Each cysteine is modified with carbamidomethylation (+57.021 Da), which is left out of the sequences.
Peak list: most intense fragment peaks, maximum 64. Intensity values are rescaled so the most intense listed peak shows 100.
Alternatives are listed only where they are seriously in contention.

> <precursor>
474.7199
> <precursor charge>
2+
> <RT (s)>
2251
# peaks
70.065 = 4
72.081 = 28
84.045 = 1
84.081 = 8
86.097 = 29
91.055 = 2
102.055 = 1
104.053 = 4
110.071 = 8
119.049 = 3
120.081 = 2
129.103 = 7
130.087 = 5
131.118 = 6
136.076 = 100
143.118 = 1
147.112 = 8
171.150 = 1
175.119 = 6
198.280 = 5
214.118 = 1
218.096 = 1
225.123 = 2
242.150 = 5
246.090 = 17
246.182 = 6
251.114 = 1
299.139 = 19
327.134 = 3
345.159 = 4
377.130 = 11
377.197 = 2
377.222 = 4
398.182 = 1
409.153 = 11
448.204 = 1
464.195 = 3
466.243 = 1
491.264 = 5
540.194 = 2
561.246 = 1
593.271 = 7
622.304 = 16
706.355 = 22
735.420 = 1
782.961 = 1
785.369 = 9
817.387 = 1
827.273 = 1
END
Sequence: YYMNMVK
Conf.: 0.99
Modifications: none
Theoretical neutral mass: 947.4245 Da
Explained intensity: 69%
Bond coverage: 6 of 6
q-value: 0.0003
Labelled peaks:
mz,ion
147.112,y1
246.182,y2
377.222,y3
491.264,y4
622.304,y5
785.369,y6
327.134,b2
129.103,y1-H2O
130.087,y1-NH3
299.139,a2
218.096,int. MN-CO
246.090,int. MN
345.159,int. NMV
377.130,int. MNM
409.153,int. YMN
540.194,int. YMNM
72.081,imm(V)
84.081,imm(K-NH3)
104.053,imm(M)
136.076,imm(Y)

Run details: The sample was obtained from Schistosoma mansoni. Sample conditions: material: esophageal fragment; time: adult, 45 days after mouse infection. Protein cleavage by trypsin.